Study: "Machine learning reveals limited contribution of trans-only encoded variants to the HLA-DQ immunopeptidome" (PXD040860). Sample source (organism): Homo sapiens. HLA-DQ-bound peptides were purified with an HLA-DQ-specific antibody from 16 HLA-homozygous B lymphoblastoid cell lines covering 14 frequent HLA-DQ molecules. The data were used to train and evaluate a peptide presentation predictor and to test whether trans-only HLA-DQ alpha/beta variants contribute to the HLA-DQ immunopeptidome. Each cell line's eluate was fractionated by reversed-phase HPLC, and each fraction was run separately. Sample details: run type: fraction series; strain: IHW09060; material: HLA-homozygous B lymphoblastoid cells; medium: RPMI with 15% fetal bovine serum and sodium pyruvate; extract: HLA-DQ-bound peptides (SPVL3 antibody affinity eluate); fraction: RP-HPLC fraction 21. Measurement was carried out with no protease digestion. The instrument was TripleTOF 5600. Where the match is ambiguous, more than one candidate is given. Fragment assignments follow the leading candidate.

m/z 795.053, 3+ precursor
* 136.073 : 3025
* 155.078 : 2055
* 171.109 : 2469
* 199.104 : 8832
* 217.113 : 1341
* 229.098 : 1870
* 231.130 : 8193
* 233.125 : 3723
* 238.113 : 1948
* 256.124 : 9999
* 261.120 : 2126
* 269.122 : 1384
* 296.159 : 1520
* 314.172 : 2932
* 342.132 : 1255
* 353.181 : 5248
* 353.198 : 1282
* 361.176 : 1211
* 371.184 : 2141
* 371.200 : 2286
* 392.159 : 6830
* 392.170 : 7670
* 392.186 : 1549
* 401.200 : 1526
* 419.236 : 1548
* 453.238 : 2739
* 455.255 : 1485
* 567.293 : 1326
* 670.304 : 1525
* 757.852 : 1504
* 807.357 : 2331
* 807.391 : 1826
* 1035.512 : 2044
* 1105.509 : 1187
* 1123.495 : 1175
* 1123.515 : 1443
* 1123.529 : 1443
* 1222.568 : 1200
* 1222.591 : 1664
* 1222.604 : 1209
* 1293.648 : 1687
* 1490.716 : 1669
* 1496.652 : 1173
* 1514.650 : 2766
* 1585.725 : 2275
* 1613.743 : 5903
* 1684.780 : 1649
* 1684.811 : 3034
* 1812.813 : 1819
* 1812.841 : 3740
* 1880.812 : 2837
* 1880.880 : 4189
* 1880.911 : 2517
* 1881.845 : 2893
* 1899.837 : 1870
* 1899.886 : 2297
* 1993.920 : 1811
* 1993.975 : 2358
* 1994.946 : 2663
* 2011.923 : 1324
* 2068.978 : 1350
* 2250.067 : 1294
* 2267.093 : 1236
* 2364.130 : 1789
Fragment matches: 217.113 y2, 314.172 y3, 371.200 y4, 229.098 b2, 392.159 b3, 1514.650 b13, 757.852 b13^2, 1613.743 b14, 807.357 b14^2, 1684.780 b15, 1812.813 b16, 1899.837 b17, 1035.512 b19^2, 199.104 y2-H2O, 296.159 y3-H2O, 353.181 y4-H2O, 1496.652 b13-H2O, 1881.845 b17-H2O, 1994.946 b18-H2O, 2250.067 b21-H2O, 1585.725 a14, 238.113 int(GPT-H2O), 256.124 int(GPT), 342.132 int(PDE), 453.238 int(LHTT), 670.304 int(PDETNL), 136.073 Imm-Y
Assignment: MPYPDETNLHTTNVAQSIGPTP - good, 90%
PTMs: none
Calculated monoisotopic mass: 2382.1162 Da
Intensity explained: 50%
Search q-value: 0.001
Source protein: Bone morphogenetic protein receptor type-2 (BMPR2, Q13873)
Neutral mass: 2382.137 Da
Residues whose order the peaks leave open: M1-P2, P4-N13, T21-P22